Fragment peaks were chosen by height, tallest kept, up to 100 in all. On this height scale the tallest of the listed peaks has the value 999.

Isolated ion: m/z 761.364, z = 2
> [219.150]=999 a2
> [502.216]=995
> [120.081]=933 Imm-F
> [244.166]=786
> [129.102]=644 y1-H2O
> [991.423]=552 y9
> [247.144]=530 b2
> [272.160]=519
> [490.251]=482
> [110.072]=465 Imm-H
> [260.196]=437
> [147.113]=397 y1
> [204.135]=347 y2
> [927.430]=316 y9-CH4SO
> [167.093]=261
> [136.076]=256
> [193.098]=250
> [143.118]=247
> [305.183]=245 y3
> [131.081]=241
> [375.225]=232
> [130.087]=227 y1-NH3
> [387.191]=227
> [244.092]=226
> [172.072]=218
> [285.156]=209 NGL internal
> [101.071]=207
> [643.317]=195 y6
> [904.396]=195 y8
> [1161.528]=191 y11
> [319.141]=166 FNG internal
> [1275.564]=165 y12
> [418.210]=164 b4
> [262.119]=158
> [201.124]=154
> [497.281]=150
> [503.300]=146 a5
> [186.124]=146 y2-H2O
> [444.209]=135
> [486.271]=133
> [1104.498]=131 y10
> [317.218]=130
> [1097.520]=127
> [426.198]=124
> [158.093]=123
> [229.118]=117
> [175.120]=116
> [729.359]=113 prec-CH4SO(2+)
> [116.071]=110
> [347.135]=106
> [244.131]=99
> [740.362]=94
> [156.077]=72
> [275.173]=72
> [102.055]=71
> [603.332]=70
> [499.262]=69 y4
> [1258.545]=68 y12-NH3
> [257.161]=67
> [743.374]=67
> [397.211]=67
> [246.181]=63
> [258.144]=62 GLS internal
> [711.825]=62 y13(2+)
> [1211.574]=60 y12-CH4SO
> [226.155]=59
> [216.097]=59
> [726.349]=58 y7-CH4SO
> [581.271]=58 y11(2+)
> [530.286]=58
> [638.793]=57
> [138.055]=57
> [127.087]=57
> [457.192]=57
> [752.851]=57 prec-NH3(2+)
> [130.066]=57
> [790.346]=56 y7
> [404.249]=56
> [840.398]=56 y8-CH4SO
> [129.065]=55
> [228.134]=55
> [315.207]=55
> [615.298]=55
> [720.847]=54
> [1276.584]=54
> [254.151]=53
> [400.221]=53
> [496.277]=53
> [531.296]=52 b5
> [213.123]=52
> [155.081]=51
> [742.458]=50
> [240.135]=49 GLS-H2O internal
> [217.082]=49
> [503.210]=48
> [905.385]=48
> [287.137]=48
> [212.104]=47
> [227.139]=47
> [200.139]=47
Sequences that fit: {"VFNGLSNM(+15.99)GSH(+57.02)TGK": "very likely, 90%"}
Elemental formula: C63H100N20O22S; Calculated monoisotopic mass: 1520.7042 Da; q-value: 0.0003

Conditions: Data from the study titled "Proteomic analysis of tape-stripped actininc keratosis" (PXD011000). Material from Homo sapiens was analysed. Recorded for this sample: material: skin stratum corneum (tape strip); clinical group: actinic keratosis lesion. Proteins were cut into peptides with trypsin. Data were collected with HCD fragmentation on Q Exactive.